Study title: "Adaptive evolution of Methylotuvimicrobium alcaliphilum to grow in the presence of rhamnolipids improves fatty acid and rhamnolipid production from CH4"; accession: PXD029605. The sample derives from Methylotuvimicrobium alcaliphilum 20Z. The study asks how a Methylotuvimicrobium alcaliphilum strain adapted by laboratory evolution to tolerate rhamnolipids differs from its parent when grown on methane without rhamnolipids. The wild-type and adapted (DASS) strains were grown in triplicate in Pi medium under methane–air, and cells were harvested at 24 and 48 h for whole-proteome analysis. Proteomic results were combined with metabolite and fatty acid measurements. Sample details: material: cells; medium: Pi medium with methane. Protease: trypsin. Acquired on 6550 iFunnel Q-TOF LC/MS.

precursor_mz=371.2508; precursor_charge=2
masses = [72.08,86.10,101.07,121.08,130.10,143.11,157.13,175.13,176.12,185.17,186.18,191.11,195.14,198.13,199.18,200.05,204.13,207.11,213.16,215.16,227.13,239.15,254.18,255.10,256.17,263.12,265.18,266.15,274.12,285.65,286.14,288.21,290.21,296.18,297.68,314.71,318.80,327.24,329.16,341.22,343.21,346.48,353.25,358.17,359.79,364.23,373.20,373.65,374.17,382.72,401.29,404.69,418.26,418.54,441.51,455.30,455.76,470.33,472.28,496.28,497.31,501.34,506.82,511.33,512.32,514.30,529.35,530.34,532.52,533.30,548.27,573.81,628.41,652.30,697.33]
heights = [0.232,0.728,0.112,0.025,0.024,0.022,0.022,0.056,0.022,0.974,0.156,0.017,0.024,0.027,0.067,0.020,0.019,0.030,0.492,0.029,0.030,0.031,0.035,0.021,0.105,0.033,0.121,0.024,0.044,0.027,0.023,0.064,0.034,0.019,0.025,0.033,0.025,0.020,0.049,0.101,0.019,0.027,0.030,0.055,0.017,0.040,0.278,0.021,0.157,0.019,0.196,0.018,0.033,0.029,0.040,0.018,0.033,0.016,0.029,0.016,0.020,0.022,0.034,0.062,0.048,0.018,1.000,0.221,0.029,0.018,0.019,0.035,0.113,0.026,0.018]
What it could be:
  LVGALLR (leaning, 75%)
  other (doubtful, 25%)
Peak assignments: {"imm(V)": 72.08, "imm(L/I)": 86.10, "a2": 185.17, "b2": 213.16, "y5++": 265.18, "y2": 288.21, "y6++": 314.71, "b4": 341.22, "y3": 401.29, "y4-NH3": 455.30, "y5-NH3": 512.32, "y5": 529.35, "y6": 628.41}